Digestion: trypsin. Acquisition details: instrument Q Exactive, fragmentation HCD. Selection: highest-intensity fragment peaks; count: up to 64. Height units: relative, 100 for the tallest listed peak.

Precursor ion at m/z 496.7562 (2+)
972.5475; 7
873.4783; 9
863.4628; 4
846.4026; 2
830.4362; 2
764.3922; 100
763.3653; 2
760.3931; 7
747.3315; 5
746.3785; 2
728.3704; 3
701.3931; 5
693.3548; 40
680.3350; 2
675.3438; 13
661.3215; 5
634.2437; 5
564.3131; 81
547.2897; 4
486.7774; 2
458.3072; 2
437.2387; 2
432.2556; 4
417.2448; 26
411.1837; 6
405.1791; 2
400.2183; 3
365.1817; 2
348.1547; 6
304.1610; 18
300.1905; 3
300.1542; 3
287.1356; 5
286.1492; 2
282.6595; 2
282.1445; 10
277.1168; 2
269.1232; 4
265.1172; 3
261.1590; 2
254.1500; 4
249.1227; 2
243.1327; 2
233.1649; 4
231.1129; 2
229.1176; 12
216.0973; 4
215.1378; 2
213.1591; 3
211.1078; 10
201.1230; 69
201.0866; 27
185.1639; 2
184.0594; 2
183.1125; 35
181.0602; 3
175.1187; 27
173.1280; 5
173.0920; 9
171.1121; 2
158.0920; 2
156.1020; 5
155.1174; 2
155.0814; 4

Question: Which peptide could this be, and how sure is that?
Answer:
- EVAEFIER 0.99

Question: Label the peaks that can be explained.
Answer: 764.3922 y6 | 564.3131 y4 | 201.1230 a2 | 693.3548 y5 | 175.1187 y1 | 201.0866 internal AE | 417.2448 y3 | 304.1610 y2 | 675.3438 y5-H2O | 229.1176 b2 | 282.1445 b3-H2O | 211.1078 b2-H2O | 173.0920 internal AE-CO | 348.1547 internal AEF | 411.1837 b4-H2O | 287.1356 y2-NH3 | 233.1649 internal FI-CO | 863.4628 y7 | 547.2897 y4-NH3 | 400.2183 y3-NH3 | 300.1542 b3 | 158.0920 y1-NH3 | 171.1121 internal VA | 215.1378 internal IE-CO | 746.3785 y6-H2O | 277.1168 internal EF | 286.1492 y2-H2O | 243.1327 internal IE | 282.6595 y4++ | 261.1590 internal FI | 249.1227 internal EF-CO

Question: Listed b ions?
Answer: b2 and b3.

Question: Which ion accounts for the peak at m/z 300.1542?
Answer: The ion b3 accounts for m/z 300.1542: the first 3 residues (EVA), charge 1+.

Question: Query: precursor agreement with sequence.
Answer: theoretical_mz=496.7560; error=+0.4 ppm.